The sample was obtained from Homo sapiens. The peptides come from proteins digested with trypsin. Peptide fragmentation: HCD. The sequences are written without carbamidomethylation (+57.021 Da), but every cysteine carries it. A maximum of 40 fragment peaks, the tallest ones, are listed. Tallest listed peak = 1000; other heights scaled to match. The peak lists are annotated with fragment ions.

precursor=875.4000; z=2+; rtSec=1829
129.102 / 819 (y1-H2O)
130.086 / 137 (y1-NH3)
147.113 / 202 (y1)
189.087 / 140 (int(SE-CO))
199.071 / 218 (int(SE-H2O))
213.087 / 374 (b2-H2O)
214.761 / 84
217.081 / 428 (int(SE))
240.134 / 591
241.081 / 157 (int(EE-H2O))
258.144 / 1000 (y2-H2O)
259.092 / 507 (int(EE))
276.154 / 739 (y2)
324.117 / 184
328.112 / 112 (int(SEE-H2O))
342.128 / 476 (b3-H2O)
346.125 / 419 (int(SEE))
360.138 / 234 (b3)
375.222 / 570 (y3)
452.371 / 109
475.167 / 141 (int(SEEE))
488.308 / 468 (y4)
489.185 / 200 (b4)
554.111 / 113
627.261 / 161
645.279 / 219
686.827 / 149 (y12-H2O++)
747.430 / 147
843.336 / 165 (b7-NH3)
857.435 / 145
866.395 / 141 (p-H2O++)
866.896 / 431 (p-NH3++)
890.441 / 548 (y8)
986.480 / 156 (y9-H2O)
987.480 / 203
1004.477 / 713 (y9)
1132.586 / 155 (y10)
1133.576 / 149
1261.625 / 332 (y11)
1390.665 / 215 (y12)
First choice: [Acetyl]-TSEEEKNGSEELVEK - 99%
Modified residues: acetylation on the N-terminus
Molecular formula: C71H116N18O33
Theoretical neutral mass: 1748.7952 Da
Intensity explained: 83%
Bonds covered: 9 of 14
Protein match: Integrin-linked kinase-associated serine/threonine phosphatase 2C (ILKAP, Q9H0C8)
Location: 81-95
Species: Homo sapiens
Precursor neutral mass: 1748.785 Da
Order not shown by the fragments: T1-E3, G8-E11